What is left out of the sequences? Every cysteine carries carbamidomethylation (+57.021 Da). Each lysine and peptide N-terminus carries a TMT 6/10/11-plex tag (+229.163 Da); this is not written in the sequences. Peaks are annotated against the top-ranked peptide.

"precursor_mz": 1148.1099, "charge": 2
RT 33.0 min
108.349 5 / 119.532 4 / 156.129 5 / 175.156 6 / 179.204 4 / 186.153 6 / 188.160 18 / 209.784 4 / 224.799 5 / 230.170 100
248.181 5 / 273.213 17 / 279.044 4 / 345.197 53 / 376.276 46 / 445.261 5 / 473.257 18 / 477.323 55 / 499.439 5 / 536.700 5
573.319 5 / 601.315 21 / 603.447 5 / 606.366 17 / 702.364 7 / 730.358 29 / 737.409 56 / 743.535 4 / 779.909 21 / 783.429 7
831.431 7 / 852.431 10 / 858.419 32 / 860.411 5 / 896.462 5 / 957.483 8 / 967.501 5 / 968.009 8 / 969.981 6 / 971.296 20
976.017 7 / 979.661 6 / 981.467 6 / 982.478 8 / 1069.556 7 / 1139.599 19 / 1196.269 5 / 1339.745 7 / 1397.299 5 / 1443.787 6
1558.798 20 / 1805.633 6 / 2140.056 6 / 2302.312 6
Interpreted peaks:
230.170,cleaved tag
737.409,y4
477.323,y2
345.197,b1
376.276,y1
858.419,b5
730.358,b4
779.909,b9^2
601.315,b3
1558.798,b9
1139.599,parent-NH3^2
473.257,b2
606.366,y3
852.431,y5
968.009,y12-NH3^2 iso1
957.483,b6
702.364,a4
783.429,y9^2
976.017,y12^2
981.467,y6
1443.787,b8
967.501,y12-NH3^2
573.319,a3
445.261,a2
Proposed peptide: DQQEQVKEDMETK [firm]
Modified residues: only the fixed ones | Elemental formula: C88[13C]12H166N21[15N]3O34S | Error: +0.9 ppm | Bonds covered: 12 of 12 | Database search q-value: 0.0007 | Neutral mass: 2294.205 Da | Stretches of unproven order: none

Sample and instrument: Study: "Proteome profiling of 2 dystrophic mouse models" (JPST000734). This one is from Mus musculus. Recorded for this sample: strain: C57BL/6 background; material: tibialis anterior muscle; health: mixed: healthy and Duchenne muscular dystrophy models; time: 16 weeks of age; multiplexed genotypes: wild type, mdx, mdx52 (3 mice each); fraction: IEF fraction 28. Cleavage enzyme: trypsin. Instrument: Q Exactive (fragmentation by HCD).